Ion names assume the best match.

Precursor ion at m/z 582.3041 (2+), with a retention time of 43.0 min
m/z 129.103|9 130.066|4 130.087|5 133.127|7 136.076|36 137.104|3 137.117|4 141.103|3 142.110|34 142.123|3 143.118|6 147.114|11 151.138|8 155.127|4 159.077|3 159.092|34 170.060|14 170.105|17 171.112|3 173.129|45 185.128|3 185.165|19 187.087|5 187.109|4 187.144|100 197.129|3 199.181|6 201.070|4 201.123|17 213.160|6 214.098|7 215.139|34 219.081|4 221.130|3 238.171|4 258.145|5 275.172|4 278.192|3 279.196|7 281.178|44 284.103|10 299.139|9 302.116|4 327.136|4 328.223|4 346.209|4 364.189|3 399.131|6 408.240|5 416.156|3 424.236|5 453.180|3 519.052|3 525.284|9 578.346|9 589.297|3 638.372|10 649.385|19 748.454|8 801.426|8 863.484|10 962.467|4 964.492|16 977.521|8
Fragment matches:
ion	m/z
y1	151.138
y3	279.196
y4	408.240
y6	578.346
y7	649.385
y8	748.454
y9	863.484
y10	977.521
b3	416.156
y1-H2O	133.127
b2-NH3	284.103
b3-NH3	399.131
W immonium	159.092
Putative peptide: WNDVAGLEGAK(+4.03)
Assignment confidence: 99%
Close rivals: none close
Modifications: a SILAC label on K11
Elemental formula: C51H74[2H]4N14O17
Precursor mass error: +1.4 ppm
Matched intensity: 19%
Bond coverage: 8 of 10
Source protein: Vacuolar protein sorting-associated protein 4A (VPS4A, Q9UN37)
Residues: 126-136
Organism: Homo sapiens
Observed mass: 1162.594 Da

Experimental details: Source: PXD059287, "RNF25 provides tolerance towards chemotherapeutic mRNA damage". This one is from Homo sapiens. The sample: strain: HAP1; material: cells; dose: 5 µM; time: 4 hours; extract: diGly (ubiquitin remnant) peptide enrichment. Digestion was done with trypsin. Note that the data were acquired on Q Exactive Plus with HCD fragmentation.